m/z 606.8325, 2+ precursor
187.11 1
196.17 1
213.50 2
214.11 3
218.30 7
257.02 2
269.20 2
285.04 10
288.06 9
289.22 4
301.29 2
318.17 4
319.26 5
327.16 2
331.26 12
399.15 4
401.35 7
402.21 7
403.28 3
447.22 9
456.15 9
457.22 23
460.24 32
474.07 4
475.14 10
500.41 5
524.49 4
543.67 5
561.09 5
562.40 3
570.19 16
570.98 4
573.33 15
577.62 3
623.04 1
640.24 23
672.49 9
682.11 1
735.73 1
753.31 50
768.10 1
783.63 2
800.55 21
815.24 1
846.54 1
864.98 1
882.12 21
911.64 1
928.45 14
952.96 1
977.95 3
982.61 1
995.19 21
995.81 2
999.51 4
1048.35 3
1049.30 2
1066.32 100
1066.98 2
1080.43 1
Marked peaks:
218.30  y2+ +AK
331.26  y3+ +L
460.24  y4+ +E
573.33  y5+ +I
672.49  y6+ +V
800.55  y7+ +Q
928.45  y8+ +Q
999.51  y9+ +A
500.41  y9++
214.11  b2+ +[+27.9949]-GQ
285.04  b3+ +A
640.24  b6+ +QQV
753.31  b7+ +I
1066.32  b10+ +ELA
1048.35  b10-H2O+
257.02  a3+
1049.30  b10-H2O+ isotope
Peptide call: [+27.9949]-GQAQQVIELAK
Match confidence: strong
Modified residues: formylation on the N-terminus; Elemental formula: C52H89N15O18; Monoisotopic mass: 1211.6510 Da; Bonds covered: 9 of 10; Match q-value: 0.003; From protein: Putative TrmH family tRNA/rRNA methyltransferase YacO (yacO, Q06753); Location: 36-46; Neutral mass: 1211.650 Da; Residues whose order the peaks leave open: G1-Q2

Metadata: The origin of the sample is Bacillus subtilis subsp. subtilis str. 168. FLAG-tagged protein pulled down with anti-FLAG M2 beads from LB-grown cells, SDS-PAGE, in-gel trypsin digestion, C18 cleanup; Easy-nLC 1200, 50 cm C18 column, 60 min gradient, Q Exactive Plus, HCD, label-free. Recorded for this sample: strain: 168; material: cells; medium: LB; extract: anti-FLAG affinity pull-down, in-gel tryptic digest. Proteolysis: trypsin. The mass spectrometer used for acquisition was Q Exactive Plus. Fragment tolerance: 0.5 m/z.